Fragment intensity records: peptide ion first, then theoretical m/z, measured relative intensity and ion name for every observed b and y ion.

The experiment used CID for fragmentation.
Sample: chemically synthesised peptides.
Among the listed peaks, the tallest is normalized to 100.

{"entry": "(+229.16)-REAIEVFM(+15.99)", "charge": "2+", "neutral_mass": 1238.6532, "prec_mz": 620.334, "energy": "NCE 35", "mass": [313.122, 350.221, 386.271, 412.190, 414.742, 464.277, 515.314, 537.811, 541.233, 586.351, 654.317, 699.435, 725.354, 828.478, 927.546, 1074.615], "i": [19, 3, 4, 4, 38, 39, 9, 100, 3, 7, 2, 8, 3, 24, 34, 20], "annotation": ["y2", "b4 2+", "b1", "y3", "b5 2+", "b6 2+", "b2", "b7 2+", "y4", "b3", "y5", "b4", "y6", "b5", "b6", "b7"]}

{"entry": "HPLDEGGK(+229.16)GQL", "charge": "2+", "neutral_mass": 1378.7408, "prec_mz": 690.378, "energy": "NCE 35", "mass": [235.119, 260.160, 325.151, 348.203, 394.745, 459.266, 463.230, 516.780, 532.290, 560.801, 573.322, 592.273, 621.848, 624.830, 649.294, 674.440, 706.315, 731.461, 788.483, 917.525, 1032.552, 1145.636, 1242.689], "i": [42, 2, 2, 4, 4, 6, 12, 8, 12, 25, 4, 15, 100, 83, 23, 33, 2, 6, 17, 25, 27, 90, 8], "annotation": ["b2", "y2", "b6 2+", "b3", "y6 2+", "y7 2+", "b4", "y8 2+", "b8 2+", "b9 2+", "y9 2+", "b5", "y10 2+", "b10 2+", "b6", "y4", "b7", "y5", "y6", "y7", "y8", "y9", "y10"]}

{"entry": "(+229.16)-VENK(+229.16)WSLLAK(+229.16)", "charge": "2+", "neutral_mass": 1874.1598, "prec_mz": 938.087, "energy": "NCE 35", "mass": [329.239, 376.276, 447.313, 458.281, 473.800, 558.334, 560.397, 572.324, 601.850, 652.429, 658.392, 673.481, 709.450, 714.934, 750.453, 760.513, 773.971, 946.592, 1115.661, 1202.693, 1303.850, 1315.777, 1417.893, 1428.861, 1499.899, 1546.936], "i": [8, 100, 39, 22, 12, 4, 30, 17, 18, 7, 19, 21, 55, 17, 44, 33, 40, 26, 24, 14, 11, 22, 29, 44, 81, 17], "annotation": ["b1", "y1", "y2", "b2", "y6 2+", "b5 2+", "y3", "b3", "b6 2+", "y7 2+", "b7 2+", "y4", "y8 2+", "b8 2+", "b9 2+", "y5", "y9 2+", "y6", "b5", "b6", "y7", "b7", "y8", "b8", "b9", "y9"]}

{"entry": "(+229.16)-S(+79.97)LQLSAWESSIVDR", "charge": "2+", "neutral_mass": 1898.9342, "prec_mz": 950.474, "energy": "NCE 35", "mass": [290.146, 389.214, 397.169, 496.246, 502.298, 510.253, 531.764, 575.280, 589.330, 631.822, 638.311, 676.362, 695.852, 751.395, 752.394, 805.405, 838.427, 909.464, 991.484, 1062.521, 1095.544, 1149.553, 1224.586, 1262.638, 1311.618, 1390.696, 1398.650, 1503.780, 1511.734, 1610.803, 1725.830], "i": [4, 7, 12, 4, 9, 4, 5, 4, 15, 3, 33, 77, 6, 42, 21, 39, 23, 31, 60, 53, 23, 100, 32, 61, 5, 32, 2, 36, 3, 12, 31], "annotation": ["y2", "y3", "b1", "y8 2+", "y4", "b2", "y9 2+", "y10 2+", "y5", "y11 2+", "b3", "y6", "y12 2+", "b4", "y13 2+", "y7", "b5", "b6", "y8", "y9", "b7", "y10", "b8", "y11", "b9", "y12", "b10", "y13", "b11", "b12", "b13"]}

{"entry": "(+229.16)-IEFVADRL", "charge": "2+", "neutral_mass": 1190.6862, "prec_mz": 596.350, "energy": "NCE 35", "mass": [288.203, 343.254, 403.230, 425.227, 472.297, 474.267, 530.803, 573.336, 619.365, 718.434, 720.404, 789.471, 849.446, 904.498], "i": [52, 14, 2, 1, 30, 4, 54, 7, 19, 34, 28, 22, 28, 100], "annotation": ["y2", "b1", "y3", "y7 2+", "b2", "y4", "b7 2+", "y5", "b3", "b4", "y6", "b5", "y7", "b6"]}

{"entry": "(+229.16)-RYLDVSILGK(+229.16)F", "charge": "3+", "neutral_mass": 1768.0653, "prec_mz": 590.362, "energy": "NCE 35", "mass": [193.639, 275.171, 331.713, 347.228, 386.271, 389.226, 403.771, 438.761, 447.287, 482.277, 496.821, 523.344, 538.819, 549.335, 554.334, 580.366, 595.361, 623.871, 692.408, 693.450, 777.446, 802.500, 806.534, 876.514, 893.566, 963.546, 992.634, 1076.630, 1189.714], "i": [1, 2, 4, 3, 3, 100, 2, 9, 2, 50, 2, 20, 79, 3, 9, 83, 3, 18, 3, 49, 4, 7, 36, 4, 7, 13, 25, 11, 1], "annotation": ["b1 2+", "b2 2+", "b3 2+", "y4 2+", "b1", "b4 2+", "y5 2+", "b5 2+", "y6 2+", "b6 2+", "y7 2+", "y2", "b7 2+", "b2", "y8 2+", "y3", "b8 2+", "b9 2+", "y10 2+", "y4", "b4", "b10 2+", "y5", "b5", "y6", "b6", "y7", "b7", "b8"]}

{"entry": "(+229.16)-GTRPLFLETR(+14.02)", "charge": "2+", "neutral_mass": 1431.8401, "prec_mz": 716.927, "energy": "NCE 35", "mass": [287.192, 290.182, 388.239, 419.225, 451.276, 507.819, 523.311, 544.340, 572.340, 573.835, 622.864, 641.393, 679.377, 754.477, 889.514, 901.546, 1014.630, 1045.615, 1143.672, 1146.663, 1244.720], "i": [1, 49, 2, 1, 2, 3, 1, 7, 10, 3, 11, 1, 100, 1, 18, 2, 5, 1, 100, 1, 10], "annotation": ["b1", "y2", "b2", "y3", "b6 2+", "b7 2+", "y8 2+", "b3", "b8 2+", "y9 2+", "b9 2+", "b4", "y5", "b5", "y7", "b6", "b7", "y8", "b8", "y9", "b9"]}

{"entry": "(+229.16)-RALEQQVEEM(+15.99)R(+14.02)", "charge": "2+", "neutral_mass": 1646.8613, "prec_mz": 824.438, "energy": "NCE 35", "mass": [336.170, 386.271, 457.308, 465.213, 478.280, 527.814, 570.393, 592.335, 594.255, 656.857, 693.324, 699.435, 730.374, 827.494, 949.441, 955.552, 1054.621, 1078.483, 1183.663, 1191.567, 1262.604, 1312.706, 1459.741], "i": [18, 11, 3, 12, 2, 3, 6, 8, 2, 16, 2, 57, 10, 3, 23, 6, 6, 1, 46, 2, 10, 100, 6], "annotation": ["y2", "b1", "b2", "y3", "b6 2+", "b7 2+", "b3", "b8 2+", "y4", "b9 2+", "y5", "b4", "b10 2+", "b5", "y7", "b6", "b7", "y8", "b8", "y9", "y10", "b9", "b10"]}

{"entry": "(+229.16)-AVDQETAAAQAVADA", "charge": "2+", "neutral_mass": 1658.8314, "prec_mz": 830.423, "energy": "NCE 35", "mass": [301.207, 375.187, 400.276, 446.225, 515.303, 574.283, 643.361, 645.320, 716.357, 772.404, 787.394, 873.452, 888.442, 944.489, 1015.526, 1017.485, 1086.563, 1214.621, 1285.659, 1359.639], "i": [1, 2, 39, 4, 6, 5, 100, 8, 9, 10, 5, 4, 3, 15, 13, 2, 13, 11, 6, 1], "annotation": ["b1", "y4", "b2", "y5", "b3", "y6", "b4", "y7", "y8", "b5", "y9", "b6", "y10", "b7", "b8", "y11", "b9", "b10", "b11", "y14"]}

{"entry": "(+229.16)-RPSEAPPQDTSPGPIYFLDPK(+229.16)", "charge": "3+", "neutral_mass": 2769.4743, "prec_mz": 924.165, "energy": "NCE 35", "mass": [376.276, 386.271, 434.248, 473.328, 483.324, 570.356, 588.355, 604.317, 611.358, 654.841, 688.395, 698.357, 699.399, 701.440, 731.911, 770.436, 775.394, 848.508, 867.489, 880.462, 903.977, 961.994, 1001.030, 1011.571, 1035.528, 1036.549, 1092.070, 1092.600, 1149.584, 1193.112, 1207.627, 1221.708, 1278.729, 1308.675, 1375.782, 1395.707, 1549.781, 1563.862], "i": [4, 4, 1, 70, 1, 1, 5, 34, 2, 3, 17, 11, 7, 5, 1, 10, 5, 9, 3, 14, 10, 13, 8, 6, 11, 8, 6, 11, 100, 2, 5, 1, 3, 7, 6, 10, 2, 5], "annotation": ["y1", "b1", "b6 2+", "y2", "b2", "b3", "y3", "b9 2+", "y8 2+", "b10 2+", "y10 2+", "b11 2+", "b4", "y4", "y11 2+", "b5", "b13 2+", "y5", "b6", "b15 2+", "y14 2+", "b16 2+", "y16 2+", "y6", "b17 2+", "y17 2+", "b18 2+", "b8", "b19 2+", "y20 2+", "b9", "y8", "y9", "b10", "y10", "b11", "b13", "y12"]}

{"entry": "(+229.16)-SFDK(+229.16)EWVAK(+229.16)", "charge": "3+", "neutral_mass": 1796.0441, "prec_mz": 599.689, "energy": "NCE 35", "mass": [188.642, 317.202, 376.276, 447.313, 464.271, 468.781, 533.303, 546.381, 579.298, 609.884, 626.342, 667.398, 675.877, 711.395, 732.461, 740.932, 861.503, 1065.598, 1350.746], "i": [2, 5, 26, 46, 5, 14, 79, 32, 100, 94, 52, 10, 50, 22, 32, 22, 7, 4, 2], "annotation": ["y1 2+", "b1", "y1", "y2", "b2", "b4 2+", "b5 2+", "y3", "b3", "y6 2+", "b6 2+", "y7 2+", "b7 2+", "b8 2+", "y4", "y8 2+", "y5", "b5", "b7"]}

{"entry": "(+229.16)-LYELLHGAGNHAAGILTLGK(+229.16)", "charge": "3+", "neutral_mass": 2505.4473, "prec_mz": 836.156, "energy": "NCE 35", "mass": [343.254, 376.276, 380.760, 433.297, 437.302, 499.797, 506.318, 528.308, 546.381, 563.827, 592.337, 605.379, 635.360, 647.429, 649.359, 662.401, 690.912, 717.888, 726.430, 748.444, 753.407, 754.941, 760.513, 788.925, 817.436, 823.470, 861.528, 873.597, 880.012, 930.619, 936.555, 981.044, 998.587, 1001.076, 1001.656, 1037.586, 1055.609, 1066.097, 1072.693, 1082.607, 1126.646, 1183.667, 1209.752, 1297.710, 1323.795, 1380.816, 1434.769], "i": [10, 18, 1, 41, 1, 4, 5, 7, 23, 4, 5, 7, 15, 49, 22, 4, 4, 68, 6, 18, 68, 24, 68, 43, 61, 8, 38, 54, 4, 100, 9, 7, 20, 8, 55, 18, 8, 9, 29, 11, 9, 4, 5, 10, 1, 2, 1], "annotation": ["b1", "y1", "y5 2+", "y2", "y6 2+", "b6 2+", "b2", "b7 2+", "y3", "b8 2+", "b9 2+", "y10 2+", "b3", "y4", "b10 2+", "y11 2+", "y12 2+", "b11 2+", "y13 2+", "b4", "b12 2+", "y14 2+", "y5", "b13 2+", "b14 2+", "y15 2+", "b5", "y6", "y16 2+", "y7", "y17 2+", "b17 2+", "b6", "y18 2+", "y8", "b18 2+", "b7", "b19 2+", "y9", "y19 2+", "b8", "b9", "y10", "b10", "y11", "y12", "b11"]}

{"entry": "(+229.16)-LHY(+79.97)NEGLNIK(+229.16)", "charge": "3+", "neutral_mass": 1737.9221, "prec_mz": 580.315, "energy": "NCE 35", "mass": [302.205, 358.747, 362.175, 376.276, 419.197, 451.779, 480.313, 483.718, 489.360, 512.229, 568.771, 603.403, 625.792, 682.334, 698.845, 716.487, 723.343, 773.508, 837.386, 902.551, 966.428, 1023.450, 1136.534], "i": [2, 2, 2, 72, 17, 1, 5, 28, 36, 55, 61, 62, 100, 66, 2, 8, 2, 13, 3, 2, 2, 3, 4], "annotation": ["y3 2+", "y4 2+", "b3 2+", "y1", "b4 2+", "y6 2+", "b2", "b5 2+", "y2", "b6 2+", "b7 2+", "y3", "b8 2+", "b9 2+", "y9 2+", "y4", "b3", "y5", "b4", "y6", "b5", "b6", "b7"]}